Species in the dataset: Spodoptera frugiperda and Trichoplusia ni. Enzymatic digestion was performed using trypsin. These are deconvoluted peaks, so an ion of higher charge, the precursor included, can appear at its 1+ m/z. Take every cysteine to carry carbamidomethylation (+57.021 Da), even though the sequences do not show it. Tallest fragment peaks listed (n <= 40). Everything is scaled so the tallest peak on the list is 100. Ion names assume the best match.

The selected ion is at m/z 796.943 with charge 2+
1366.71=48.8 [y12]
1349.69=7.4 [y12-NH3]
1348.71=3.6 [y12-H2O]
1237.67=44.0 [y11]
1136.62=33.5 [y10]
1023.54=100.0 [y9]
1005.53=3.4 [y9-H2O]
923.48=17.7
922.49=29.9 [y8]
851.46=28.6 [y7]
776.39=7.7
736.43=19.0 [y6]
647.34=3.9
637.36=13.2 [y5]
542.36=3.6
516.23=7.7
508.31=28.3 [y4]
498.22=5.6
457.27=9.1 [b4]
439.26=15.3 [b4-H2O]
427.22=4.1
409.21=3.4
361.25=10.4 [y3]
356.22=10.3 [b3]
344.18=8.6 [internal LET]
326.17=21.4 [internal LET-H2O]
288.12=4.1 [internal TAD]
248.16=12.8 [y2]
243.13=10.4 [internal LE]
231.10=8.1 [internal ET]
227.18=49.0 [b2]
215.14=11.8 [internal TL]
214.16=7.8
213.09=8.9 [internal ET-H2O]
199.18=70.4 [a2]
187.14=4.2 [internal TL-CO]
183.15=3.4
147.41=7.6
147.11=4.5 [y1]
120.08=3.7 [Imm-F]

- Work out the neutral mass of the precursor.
  Applying (m/z − 1.00728) × 2 yields 1591.871 Da.

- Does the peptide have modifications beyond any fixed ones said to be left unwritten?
  No modification to report.

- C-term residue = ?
  That is lysine (K).

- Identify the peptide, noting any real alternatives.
  LLETLTADVEFLTK (prob. 99%)

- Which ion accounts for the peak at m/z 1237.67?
  m/z 1237.67 is y11: the last 11 residues (TLTADVEFLTK), charge 1+.

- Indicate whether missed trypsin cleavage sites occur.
  Missed sites: 0.

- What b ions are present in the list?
  b2, b3 and b4.

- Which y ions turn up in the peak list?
  y1, y2, y3, y4, y5, y6, y7, y8, y9, y10, y11 and y12.